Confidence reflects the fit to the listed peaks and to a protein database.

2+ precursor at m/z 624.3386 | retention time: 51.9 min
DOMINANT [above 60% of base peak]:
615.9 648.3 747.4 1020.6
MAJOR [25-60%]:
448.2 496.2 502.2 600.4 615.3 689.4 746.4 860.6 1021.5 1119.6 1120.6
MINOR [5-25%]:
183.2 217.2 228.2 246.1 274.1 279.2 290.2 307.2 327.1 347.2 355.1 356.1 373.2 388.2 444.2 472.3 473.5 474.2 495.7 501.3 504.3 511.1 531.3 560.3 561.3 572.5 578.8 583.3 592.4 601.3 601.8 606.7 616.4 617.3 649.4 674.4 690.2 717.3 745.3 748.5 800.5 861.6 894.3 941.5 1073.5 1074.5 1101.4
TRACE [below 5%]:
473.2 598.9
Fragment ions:
290.2,y2
347.2,y3
448.2,y4
561.3,y5
648.3,y6
747.4,y7
860.6,y8
1020.6,y9
1119.6,y10
560.3,y10(2+)
228.2,b2
388.2,b3
501.3,b4
600.4,b5
800.5,b7
1073.5,b10
583.3,b5-NH3
941.5,b9-NH3
615.3,p-H2O(2+)
601.3,b5 iso1
649.4,y6 iso1
748.5,y7 iso1
861.6,y8 iso1
1021.5,y9 iso1
1074.5,b10 iso1
1120.6,y10 iso1
Best hit: KVC[Carbamidomethyl]LVSITGDR - 0.99
PTMs: carbamidomethylation on C3
Elemental formula: C52H94N16O17S
Calculated mass: 1246.6704 Da
Precursor error: -6.2 ppm
Share of listed intensity explained: 59%
Backbone bonds with an ion: 10 of 10
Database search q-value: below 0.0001
Protein: F-ATPase gamma subunit (AB1Y20_023323, A0AB34JGA5)
Taxon: Prymnesium parvum
Precursor neutral mass: 1246.663 Da
Residues the ladder does not order: none

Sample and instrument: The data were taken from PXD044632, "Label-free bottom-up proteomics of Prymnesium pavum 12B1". Source species: Prymnesium parvum. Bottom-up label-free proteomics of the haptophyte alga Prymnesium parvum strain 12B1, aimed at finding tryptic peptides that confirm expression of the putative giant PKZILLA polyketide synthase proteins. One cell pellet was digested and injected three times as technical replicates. Sample conditions: strain: 12B1; material: lyophilized cell pellet; extract: tryptic peptides (urea/SDS lysate). Digestion was done with trypsin. Spectra from Orbitrap Fusion, fragmentation method CID. Expect fragment mass errors of up to 0.5 m/z.